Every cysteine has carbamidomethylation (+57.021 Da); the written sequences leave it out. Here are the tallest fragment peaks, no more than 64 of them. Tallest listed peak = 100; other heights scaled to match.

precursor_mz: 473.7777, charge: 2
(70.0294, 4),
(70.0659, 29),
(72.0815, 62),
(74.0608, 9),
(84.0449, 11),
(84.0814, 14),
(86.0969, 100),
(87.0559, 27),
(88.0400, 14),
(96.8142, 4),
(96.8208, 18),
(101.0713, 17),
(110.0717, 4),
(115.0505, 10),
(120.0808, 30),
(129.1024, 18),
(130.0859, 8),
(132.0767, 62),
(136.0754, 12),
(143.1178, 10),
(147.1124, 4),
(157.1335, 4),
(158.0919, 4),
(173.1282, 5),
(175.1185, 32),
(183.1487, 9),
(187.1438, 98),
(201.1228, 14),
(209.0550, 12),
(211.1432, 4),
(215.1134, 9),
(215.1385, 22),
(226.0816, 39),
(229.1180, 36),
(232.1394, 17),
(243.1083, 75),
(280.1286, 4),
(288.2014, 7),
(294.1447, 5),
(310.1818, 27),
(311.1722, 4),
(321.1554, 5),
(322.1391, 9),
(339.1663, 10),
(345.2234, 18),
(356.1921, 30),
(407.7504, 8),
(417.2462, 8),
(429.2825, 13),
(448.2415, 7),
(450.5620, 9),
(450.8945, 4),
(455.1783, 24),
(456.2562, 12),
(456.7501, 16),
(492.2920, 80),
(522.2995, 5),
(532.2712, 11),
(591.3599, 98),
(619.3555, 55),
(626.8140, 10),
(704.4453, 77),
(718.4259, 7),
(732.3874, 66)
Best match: NQLVFIGR - 0.99
Molecular formula: C43H71N13O11
Calculated monoisotopic mass: 945.5396 Da
What each peak is: y1 175.1185 | y2 232.1394 | y3 345.2234 | y4 492.2920 | y5 591.3599 | y6 704.4453 | b2 243.1083 | b3 356.1921 | y1-NH3 158.0919 | b2-NH3 226.0816 | b3-NH3 339.1663 | a1 87.0559 | a2 215.1134 | VFIG internal 417.2462 | imm(V) 72.0815 | imm(Q-NH3) 84.0449 | imm(L/I) 86.0969 | imm(Q) 101.0713 | imm(F) 120.0808

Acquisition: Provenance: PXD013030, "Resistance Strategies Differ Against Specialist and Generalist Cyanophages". The sample: organism: Synechococcus; treatment: cyanophage infection. The sample was digested using trypsin. How were the spectra acquired? On Q Exactive, using HCD.